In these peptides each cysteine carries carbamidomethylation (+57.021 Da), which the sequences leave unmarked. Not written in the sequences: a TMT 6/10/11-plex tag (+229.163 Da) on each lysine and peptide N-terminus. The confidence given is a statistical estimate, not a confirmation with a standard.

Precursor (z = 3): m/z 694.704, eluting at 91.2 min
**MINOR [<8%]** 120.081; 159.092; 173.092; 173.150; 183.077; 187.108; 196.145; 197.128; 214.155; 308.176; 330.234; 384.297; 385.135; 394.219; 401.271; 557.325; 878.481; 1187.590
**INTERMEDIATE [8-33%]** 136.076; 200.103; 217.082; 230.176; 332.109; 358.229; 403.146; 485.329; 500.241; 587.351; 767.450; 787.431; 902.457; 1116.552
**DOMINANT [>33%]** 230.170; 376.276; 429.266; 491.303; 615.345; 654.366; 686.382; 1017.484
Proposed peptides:
1) QAWATDDVAQIYDK - very high, 99%
Monoisotopic mass: 2081.0835 Da
Backbone bonds with an ion: 13 of 13
Precursor neutral mass: 2081.090 Da
Fragment annotation:
ion	m/z
y1 +K	376.276
y2 +D	491.303
y3 +Y	654.366
y4 +I	767.450
b1 +Q	358.229
b2 +A	429.266
b3 +W	615.345
b4 +A	686.382
b5 +T	787.431
b6 +D	902.457
b7 +D	1017.484
b8 +V	1116.552
b9 +A	1187.590
y5-NH3	878.481
a1	330.234
a2	401.271
a3	587.351
AT internal	173.092
AQ internal	200.103
TD internal	217.082
TDD internal	332.109
ATDD internal	403.146
immonium Y	136.076
immonium W	159.092
whole tag	230.170

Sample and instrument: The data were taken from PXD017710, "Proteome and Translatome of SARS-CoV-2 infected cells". Taxon: Homo sapiens. Conditions of this sample: run type: fraction series; material: cells; fraction: 3. Peptides were produced with trypsin as the protease. Acquisition details: instrument Q Exactive HF, fragmentation HCD.